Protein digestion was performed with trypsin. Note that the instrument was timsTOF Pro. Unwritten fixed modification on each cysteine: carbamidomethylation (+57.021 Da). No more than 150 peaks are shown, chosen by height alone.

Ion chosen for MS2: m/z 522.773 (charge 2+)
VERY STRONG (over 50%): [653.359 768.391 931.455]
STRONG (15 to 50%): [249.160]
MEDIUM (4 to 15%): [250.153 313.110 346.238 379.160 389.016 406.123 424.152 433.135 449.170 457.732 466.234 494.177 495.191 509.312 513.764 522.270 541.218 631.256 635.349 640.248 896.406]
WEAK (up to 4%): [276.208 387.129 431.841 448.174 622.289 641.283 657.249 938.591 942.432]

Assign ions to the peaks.
- a2, 249.16
- int GSYA, 379.16
- y8^2+, 466.23
- y4, 509.31
- precursor-H2O^2+, 513.76
- y6-H2O, 635.35
- y6, 653.36
- y7, 768.39
- y8, 931.46

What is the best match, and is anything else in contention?
LYDGSYAKK
Confidence: almost certain

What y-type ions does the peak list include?
y4, y6, y7 and y8.

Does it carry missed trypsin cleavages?
The number of missed sites is 1: after K8.

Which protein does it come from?
NADH-quinone oxidoreductase chain E (nuoE, A0A0H3C808), residues 200 to 208.